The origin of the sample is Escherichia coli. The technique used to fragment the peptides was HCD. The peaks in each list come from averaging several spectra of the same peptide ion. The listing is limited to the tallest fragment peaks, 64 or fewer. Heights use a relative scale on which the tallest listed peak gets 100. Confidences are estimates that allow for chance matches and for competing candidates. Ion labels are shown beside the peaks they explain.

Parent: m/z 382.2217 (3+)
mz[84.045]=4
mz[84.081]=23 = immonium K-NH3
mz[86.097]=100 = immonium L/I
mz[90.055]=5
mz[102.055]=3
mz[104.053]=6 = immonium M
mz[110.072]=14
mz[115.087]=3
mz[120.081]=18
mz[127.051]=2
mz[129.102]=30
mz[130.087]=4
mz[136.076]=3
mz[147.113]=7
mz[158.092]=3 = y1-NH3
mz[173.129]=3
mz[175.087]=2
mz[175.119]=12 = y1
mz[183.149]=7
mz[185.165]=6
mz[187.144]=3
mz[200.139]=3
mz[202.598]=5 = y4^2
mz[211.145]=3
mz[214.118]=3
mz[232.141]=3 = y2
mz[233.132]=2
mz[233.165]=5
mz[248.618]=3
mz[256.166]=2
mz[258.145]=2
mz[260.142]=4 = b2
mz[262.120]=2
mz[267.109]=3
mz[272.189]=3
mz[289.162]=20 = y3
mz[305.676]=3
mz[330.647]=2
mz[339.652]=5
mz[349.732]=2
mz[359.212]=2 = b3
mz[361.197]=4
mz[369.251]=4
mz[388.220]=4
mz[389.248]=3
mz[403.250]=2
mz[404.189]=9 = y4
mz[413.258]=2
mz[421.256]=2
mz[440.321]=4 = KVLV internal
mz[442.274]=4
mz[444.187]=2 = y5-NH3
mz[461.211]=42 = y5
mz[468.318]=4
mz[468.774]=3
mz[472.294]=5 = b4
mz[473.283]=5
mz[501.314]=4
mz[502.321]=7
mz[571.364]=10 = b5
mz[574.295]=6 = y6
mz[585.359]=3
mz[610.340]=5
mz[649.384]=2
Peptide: MKVLVIGN[Deamidated]GGR [near certain, 99%]
Modified residues: deamidation on N8; Chemical formula: C49H89N15O14S; Explained intensity: 54%; Bond coverage: 9 of 10; Organism: Escherichia coli; Order not shown by the fragments: M1-K2